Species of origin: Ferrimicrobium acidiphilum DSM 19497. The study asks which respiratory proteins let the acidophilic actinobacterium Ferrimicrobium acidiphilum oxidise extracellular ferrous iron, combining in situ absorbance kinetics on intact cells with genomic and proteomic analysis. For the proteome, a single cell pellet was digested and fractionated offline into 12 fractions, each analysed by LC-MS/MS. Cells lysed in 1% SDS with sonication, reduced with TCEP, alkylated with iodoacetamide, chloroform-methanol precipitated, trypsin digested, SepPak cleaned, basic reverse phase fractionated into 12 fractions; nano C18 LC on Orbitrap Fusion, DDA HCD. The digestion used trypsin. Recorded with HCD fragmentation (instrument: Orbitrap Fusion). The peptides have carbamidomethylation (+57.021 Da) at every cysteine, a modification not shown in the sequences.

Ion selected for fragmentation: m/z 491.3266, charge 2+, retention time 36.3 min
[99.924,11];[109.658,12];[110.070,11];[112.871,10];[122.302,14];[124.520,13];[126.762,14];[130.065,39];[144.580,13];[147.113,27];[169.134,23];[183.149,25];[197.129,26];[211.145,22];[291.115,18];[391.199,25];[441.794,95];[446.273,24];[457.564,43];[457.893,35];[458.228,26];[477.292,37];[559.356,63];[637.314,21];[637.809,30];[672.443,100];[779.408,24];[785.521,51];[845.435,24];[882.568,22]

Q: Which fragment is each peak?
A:
446.273  y4
559.356  y5 +I
672.443  y6 +I
785.521  y7 +I
882.568  y8 +P
441.794  y8^2
197.129  b2 +VP
169.134  a2
183.149  internal PI-28
211.145  internal PI

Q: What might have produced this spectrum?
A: VPIIIVTAR (confidence 0.99)

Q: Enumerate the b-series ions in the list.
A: b2.

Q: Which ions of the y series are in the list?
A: y4, y5, y6, y7 and y8.